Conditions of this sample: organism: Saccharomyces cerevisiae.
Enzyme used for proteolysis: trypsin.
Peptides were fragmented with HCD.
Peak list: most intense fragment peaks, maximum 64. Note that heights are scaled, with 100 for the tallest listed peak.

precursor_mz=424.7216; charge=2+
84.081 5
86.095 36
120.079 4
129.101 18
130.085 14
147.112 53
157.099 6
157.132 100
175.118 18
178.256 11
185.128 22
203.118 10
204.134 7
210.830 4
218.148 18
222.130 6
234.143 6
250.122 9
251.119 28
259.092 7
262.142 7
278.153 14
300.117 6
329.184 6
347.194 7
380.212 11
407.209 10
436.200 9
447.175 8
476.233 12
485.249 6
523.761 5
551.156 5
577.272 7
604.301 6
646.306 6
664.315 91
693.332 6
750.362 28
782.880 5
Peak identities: {"147.112": "y(1) +K", "218.148": "y(2) +A", "347.194": "y(3) +E", "476.233": "y(4) +E", "577.272": "y(5) +T", "664.315": "y(6) +S", "185.128": "b(2) +AI", "129.101": "y(1)-18", "130.085": "y(1)-17", "329.184": "y(3)-18", "646.306": "y(6)-18", "157.132": "a(2)", "259.092": "int. EE", "84.081": "immonium K-17", "86.095": "immonium L/I"}
Best hit: AISTEEAK [near certain]
Modified residues: none
Elemental formula: C35H61N9O15
Precursor error: -0.1 ppm
Share of listed intensity explained: 63%
Bond coverage: 6 of 7
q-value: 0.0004
Observed mass: 847.429 Da
Residues the ladder does not order: A1-I2